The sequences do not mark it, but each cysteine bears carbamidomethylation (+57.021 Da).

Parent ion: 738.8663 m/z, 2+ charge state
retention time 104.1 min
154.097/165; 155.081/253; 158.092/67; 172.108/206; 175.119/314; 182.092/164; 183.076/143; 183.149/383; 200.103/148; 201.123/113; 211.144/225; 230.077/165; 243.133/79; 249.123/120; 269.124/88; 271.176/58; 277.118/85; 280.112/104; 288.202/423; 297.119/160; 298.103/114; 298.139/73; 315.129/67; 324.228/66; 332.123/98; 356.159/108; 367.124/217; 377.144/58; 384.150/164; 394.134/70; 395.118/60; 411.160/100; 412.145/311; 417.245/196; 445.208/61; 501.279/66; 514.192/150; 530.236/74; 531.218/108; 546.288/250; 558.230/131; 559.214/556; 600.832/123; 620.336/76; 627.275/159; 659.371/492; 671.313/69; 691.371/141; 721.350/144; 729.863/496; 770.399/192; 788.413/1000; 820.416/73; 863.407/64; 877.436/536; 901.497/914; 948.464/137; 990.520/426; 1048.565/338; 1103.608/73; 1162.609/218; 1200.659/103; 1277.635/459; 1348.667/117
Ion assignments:
158.092  y1-NH3
172.108  a2
175.119  y1
182.092  b2-H2O
183.076  b2-NH3
200.103  b2
230.077  internal DN
243.133  internal IE
271.176  y2-NH3
288.202  y2
297.119  b3-H2O
298.103  b3-NH3
315.129  b3
377.144  internal DNF
411.160  b4-H2O
412.145  b4-NH3
417.245  y3
546.288  y4
558.230  b5-H2O
559.214  b5-NH3
659.371  y5
671.313  b6-H2O
729.863  parent-H2O++
770.399  y6-H2O
788.413  y6
901.497  y7
1048.565  y8
1162.609  y9
1277.635  y10
1348.667  y11
Sequence: QADNFIELEELR [very high, 99%]
Modified residues: none; Calculated monoisotopic mass: 1475.7256 Da; Explained intensity: 62%; Cleavages seen: 11 of 11; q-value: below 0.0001; Organism: Ruegeria pomeroyi; Observed mass: 1475.718 Da; Residues whose order the peaks leave open: none
Apparently also in the isolation window: EFPILGEASLASSR (2+), giving b2 277.118, y6 620.336, y7 691.371, y8 820.416, y9 877.436, y10 990.520, y11 1103.608, y12 1200.659

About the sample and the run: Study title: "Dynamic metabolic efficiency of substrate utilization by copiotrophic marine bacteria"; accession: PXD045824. Species listed for the study: Alteromonas macleodii and Ruegeria pomeroyi DSS-3. The sample: strain: DSS-3; material: cells; medium: acetate. The protease used was trypsin. Analysis was carried out on Orbitrap Fusion.